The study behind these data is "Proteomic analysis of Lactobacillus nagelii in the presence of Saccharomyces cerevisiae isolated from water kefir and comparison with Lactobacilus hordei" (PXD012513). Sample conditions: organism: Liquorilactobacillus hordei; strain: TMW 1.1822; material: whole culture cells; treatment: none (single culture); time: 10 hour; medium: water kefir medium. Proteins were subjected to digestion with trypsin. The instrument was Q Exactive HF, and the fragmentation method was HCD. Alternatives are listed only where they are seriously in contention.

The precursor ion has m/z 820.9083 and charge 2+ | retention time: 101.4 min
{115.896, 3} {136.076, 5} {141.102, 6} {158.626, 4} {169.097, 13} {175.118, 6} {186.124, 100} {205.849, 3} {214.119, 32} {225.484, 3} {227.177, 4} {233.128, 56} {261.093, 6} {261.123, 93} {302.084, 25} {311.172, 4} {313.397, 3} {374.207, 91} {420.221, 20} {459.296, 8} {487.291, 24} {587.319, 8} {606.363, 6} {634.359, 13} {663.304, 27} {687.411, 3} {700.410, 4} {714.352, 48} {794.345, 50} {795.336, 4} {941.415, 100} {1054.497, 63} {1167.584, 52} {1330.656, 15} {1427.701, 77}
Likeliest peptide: NVPYLLFMNEGSTR
Estimated probability: 99%
Theoretical neutral mass: 1639.8028 Da
Precursor error: -0.5 ppm
Cleavages seen: 9 of 13
Source protein: Fructosamine deglycase (BSQ50_11620, A0A3Q8D1D1)
Location: 235-248
Taxon: Liquorilactobacillus nagelii
Precursor neutral mass: 1639.802 Da
Assignments:
{115.896, 3}(n/a) {136.076, 5}(imm Y) {141.102, 6}(n/a) {158.626, 4}(n/a) {169.097, 13}(n/a) {175.118, 6}(y1) {186.124, 100}(a2) {205.849, 3}(n/a) {214.119, 32}(b2) {225.484, 3}(n/a) {227.177, 4}(int. LL) {233.128, 56}(int. PY-CO) {261.093, 6}(n/a) {261.123, 93}(int. PY) {302.084, 25}(n/a) {311.172, 4}(b3) {313.397, 3}(n/a) {374.207, 91}(int. PYL) {420.221, 20}(y4) {459.296, 8}(n/a) {487.291, 24}(int. PYLL) {587.319, 8}(b5) {606.363, 6}(n/a) {634.359, 13}(int. PYLLF) {663.304, 27}(y6) {687.411, 3}(n/a) {700.410, 4}(b6) {714.352, 48}(y12 2+) {794.345, 50}(y7) {795.336, 4}(n/a) {941.415, 100}(y8) {1054.497, 63}(y9) {1167.584, 52}(y10) {1330.656, 15}(y11) {1427.701, 77}(y12)